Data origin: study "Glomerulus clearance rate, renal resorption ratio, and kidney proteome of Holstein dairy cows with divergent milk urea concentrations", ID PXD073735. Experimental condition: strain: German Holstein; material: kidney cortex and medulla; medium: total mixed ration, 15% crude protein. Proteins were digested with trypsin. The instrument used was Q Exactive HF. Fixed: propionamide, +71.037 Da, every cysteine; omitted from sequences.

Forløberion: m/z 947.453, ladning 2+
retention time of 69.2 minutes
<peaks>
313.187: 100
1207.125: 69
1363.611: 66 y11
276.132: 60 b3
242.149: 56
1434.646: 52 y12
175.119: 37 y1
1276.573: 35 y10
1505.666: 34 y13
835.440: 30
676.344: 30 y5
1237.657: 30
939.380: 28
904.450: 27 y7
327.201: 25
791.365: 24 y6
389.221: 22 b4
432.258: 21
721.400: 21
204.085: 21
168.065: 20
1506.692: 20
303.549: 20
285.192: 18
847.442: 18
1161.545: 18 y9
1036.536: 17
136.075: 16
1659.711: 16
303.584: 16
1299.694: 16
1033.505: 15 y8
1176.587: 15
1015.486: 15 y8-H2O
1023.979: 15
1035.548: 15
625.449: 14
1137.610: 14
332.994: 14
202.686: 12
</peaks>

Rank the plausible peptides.
#1 GAFLAASDQELDCDVLR (confident, 99%)
Likely co-fragmented peptide: AAVAIPNRPPDAVLTDTTSLNQAALYR, 3+, precursor 946.84. Ions: 242.149 = b3 | 313.187 = b4 | 721.400 = y6 | 835.440 = y7 | 1035.548 = y9